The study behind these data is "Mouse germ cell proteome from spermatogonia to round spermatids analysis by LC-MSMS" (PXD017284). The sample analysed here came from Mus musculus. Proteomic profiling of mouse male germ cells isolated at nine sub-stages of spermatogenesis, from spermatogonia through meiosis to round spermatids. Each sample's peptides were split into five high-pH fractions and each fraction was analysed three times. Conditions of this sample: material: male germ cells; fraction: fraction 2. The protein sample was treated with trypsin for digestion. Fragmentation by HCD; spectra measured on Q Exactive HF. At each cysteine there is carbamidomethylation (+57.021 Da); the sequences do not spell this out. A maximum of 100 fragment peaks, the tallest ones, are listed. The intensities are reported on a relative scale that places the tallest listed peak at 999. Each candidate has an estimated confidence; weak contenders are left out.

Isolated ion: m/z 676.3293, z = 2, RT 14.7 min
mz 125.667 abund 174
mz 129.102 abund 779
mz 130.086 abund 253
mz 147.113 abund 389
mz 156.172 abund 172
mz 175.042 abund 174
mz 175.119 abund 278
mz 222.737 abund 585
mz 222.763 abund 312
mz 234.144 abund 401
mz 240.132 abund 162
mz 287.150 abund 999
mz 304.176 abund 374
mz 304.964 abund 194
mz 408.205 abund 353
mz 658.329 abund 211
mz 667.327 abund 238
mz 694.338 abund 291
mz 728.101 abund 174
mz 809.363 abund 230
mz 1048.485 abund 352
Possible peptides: {"FRPAADGTQSSSK": "99%"}
Mods: none; Precursor error: -6.5 ppm; Backbone bonds with an ion: 6 of 12; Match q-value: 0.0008; Precursor neutral mass: 1350.644 Da; Residues the ladder does not order: F1-R2, P3-A5, G7-Q9
Matched peaks: 129.102 is y1-H2O, 130.086 is y1-NH3, 147.113 is y1, 234.144 is y2, 240.132 is int. PAA, 287.150 is b2-NH3, 304.176 is b2, 408.205 is y4, 658.329 is b6, 667.327 is precursor-H2O^2, 694.338 is y7, 809.363 is y8, 1048.485 is y11